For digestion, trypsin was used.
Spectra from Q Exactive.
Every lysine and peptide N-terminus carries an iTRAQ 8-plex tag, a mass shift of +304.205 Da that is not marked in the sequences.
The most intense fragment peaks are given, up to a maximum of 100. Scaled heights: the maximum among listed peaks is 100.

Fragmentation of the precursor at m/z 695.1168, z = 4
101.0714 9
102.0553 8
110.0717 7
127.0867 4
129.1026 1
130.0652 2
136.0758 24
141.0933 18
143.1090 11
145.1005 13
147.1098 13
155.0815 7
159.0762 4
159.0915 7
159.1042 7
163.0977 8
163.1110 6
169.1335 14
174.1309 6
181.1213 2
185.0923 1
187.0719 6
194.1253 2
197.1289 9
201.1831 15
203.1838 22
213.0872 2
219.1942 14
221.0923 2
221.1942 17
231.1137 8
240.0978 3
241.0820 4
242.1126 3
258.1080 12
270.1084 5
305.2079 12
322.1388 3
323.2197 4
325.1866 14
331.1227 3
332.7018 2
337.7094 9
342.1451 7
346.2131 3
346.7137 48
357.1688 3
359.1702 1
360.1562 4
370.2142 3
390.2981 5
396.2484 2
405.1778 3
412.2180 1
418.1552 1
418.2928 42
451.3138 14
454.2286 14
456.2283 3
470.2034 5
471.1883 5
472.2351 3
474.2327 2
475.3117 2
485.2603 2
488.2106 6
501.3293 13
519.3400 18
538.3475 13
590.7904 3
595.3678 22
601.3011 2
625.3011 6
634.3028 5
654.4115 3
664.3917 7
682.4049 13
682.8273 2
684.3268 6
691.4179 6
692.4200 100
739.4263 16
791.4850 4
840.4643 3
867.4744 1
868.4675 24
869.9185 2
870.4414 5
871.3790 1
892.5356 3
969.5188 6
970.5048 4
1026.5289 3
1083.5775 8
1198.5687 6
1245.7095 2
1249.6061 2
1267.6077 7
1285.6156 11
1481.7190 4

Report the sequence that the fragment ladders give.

In neutral form, the 4+ precursor at m/z 695.1168 has a mass of 2776.438 Da.

Starting from water plus a proton (19.018), the y series reads from the C-terminus:
y1 451.3138: +432.2960 = K(+304.21)
y2 538.3475: +87.0337 = S
y3 595.3678: +57.0203 = G
y4 692.4200: +97.0522 = P
y5 791.4850: +99.0650 = V
y6 892.5356: +101.0506 = T
What is left from the last y ion to MH+: 1884.91 = a gap (residues unknown)

Reading the b ions from the N-terminus, with a proton (1.007) as the start:
b1 418.2928: +417.2855 = L/I with the terminal +304.21
b2 519.3400: +101.0472 = T
b3 682.4049: +163.0649 = Y
b4 739.4263: +57.0214 = G
b5 868.4675: +129.0412 = E
b6 969.5188: +101.0513 = T
b7 1026.5289: +57.0101 = G
b9 1198.5687: +172.0398 = a gap (could be D + G, in either order)
b10 1285.6156: +87.0469 = S
b12 1481.7190: +196.1034 = a gap (could be P + V, in either order)

Joining the ladders at b 1481.7190 and y 892.5356: 404.20 = a gap (residues unknown)

Putting the steps together: LTYGETG(172.0398 Da)S(196.1034 Da)(404.20 Da)TVPGSK. This is not a full sequence. L stands for leucine or isoleucine, which have the same mass.

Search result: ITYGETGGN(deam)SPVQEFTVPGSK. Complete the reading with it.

GN(deam) weighs 172.048, for the gap of 172.0398.
PV weighs 196.121, for the gap of 196.1034.
QEF weighs 404.170, for the gap of 404.20.
Peptide mass: 2776.438 Da (calculated).

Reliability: 0.98
Interpreted peaks:
| m/z | ion |
|---|---|
| 451.3138 | y1 |
| 538.3475 | y2 |
| 595.3678 | y3 |
| 692.4200 | y4 |
| 346.7137 | y4 2+ |
| 791.4850 | y5 |
| 396.2484 | y5 2+ |
| 892.5356 | y6 |
| 590.7904 | y20 4+ |
| 418.2928 | b1 |
| 519.3400 | b2 |
| 682.4049 | b3 |
| 739.4263 | b4 |
| 868.4675 | b5 |
| 969.5188 | b6 |
| 1026.5289 | b7 |
| 1198.5687 | b9 |
| 1285.6156 | b10 |
| 1481.7190 | b12 |
| 337.7094 | y4-H2O 2+ |
| 501.3293 | b2-H2O |
| 664.3917 | b3-H2O |
| 1267.6077 | b10-H2O |
| 390.2981 | a1 |
| 654.4115 | a3 |
| 127.0867 | int. PG-CO |
| 155.0815 | int. PG |
| 159.0762 | int. TG |
| 169.1335 | int. PV-CO |
| 185.0923 | int. SP |
| 187.0719 | int. GE |
| 197.1289 | int. PV |
| 221.0923 | int. YG |
| 240.0978 | int. QE-H2O |
| 242.1126 | int. PGS |
| 258.1080 | int. QE |
| 322.1388 | int. TYG |
| 325.1866 | int. PVQ |
| 331.1227 | int. TGGN(deam) |
| 405.1778 | int. QEF |
| 412.2180 | int. SPVQ |
| 454.2286 | int. PVQE |
| 101.0714 | Imm-Q |
| 102.0553 | Imm-E |
| 136.0758 | Imm-Y |